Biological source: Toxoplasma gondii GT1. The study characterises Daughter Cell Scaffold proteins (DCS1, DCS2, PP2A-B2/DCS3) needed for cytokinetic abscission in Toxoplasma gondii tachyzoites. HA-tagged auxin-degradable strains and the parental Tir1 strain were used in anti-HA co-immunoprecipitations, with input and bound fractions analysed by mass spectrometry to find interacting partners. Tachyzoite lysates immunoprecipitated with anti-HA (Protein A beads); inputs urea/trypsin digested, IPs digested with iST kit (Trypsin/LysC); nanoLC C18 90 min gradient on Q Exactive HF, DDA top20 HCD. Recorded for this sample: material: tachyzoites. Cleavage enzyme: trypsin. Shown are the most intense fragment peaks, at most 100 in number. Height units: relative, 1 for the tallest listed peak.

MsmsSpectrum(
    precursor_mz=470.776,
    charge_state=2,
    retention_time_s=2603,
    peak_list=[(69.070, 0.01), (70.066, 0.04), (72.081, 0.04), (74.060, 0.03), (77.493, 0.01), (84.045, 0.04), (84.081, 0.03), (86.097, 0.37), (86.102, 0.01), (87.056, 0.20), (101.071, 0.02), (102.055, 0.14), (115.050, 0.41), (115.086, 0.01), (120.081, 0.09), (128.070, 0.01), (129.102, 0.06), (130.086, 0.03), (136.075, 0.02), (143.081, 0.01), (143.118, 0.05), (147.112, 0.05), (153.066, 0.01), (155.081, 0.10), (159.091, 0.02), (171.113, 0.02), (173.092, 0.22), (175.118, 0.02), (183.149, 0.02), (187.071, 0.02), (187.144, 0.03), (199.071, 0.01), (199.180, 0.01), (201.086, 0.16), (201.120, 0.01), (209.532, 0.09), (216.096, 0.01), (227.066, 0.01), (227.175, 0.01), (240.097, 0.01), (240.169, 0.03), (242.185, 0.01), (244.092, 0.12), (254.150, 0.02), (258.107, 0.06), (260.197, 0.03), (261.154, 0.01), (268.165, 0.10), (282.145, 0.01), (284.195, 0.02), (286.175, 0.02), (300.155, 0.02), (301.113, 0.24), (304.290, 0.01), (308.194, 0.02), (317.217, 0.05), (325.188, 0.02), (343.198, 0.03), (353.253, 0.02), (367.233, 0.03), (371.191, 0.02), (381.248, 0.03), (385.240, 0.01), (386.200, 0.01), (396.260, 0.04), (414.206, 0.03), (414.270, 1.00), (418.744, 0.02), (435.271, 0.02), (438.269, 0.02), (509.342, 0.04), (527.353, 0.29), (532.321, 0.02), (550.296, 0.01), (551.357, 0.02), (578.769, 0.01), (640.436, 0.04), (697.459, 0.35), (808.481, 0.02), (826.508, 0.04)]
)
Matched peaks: 414.270 is y4+, 86.097 is immonium L/I, 697.459 is y7+, 527.353 is y5+, 301.113 is b3+, 87.056 is a1+, 102.055 is immonium E, 244.092 is b2+, 268.165 is internal IPG, 155.081 is internal PG, 129.102 is y1-H2O+, 147.112 is y1+, 143.118 is internal GI-CO, 317.217 is y3+, 640.436 is y6+, 70.066 is immonium P, 826.508 is y8+, 396.260 is y4-H2O+, 84.045 is immonium E-H2O, 260.197 is y2+, 381.248 is internal GIIP, 84.081 is immonium K-NH3, 130.086 is y1-NH3+, 300.155 is internal EGI, 171.113 is internal GI, 284.195 is internal GII, 187.071 is internal EG, 282.145 is internal EGI-H2O, 216.096 is a2+, 227.175 is internal II, 199.180 is internal II-CO, 227.066 is b2-NH3+, 242.185 is y2-H2O+
What it could be: {"NEGIIPGIK": "99%"}
Modified residues: none
Formula: C42H73N11O13
Matched intensity: 67%
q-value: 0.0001
Order not shown by the fragments: none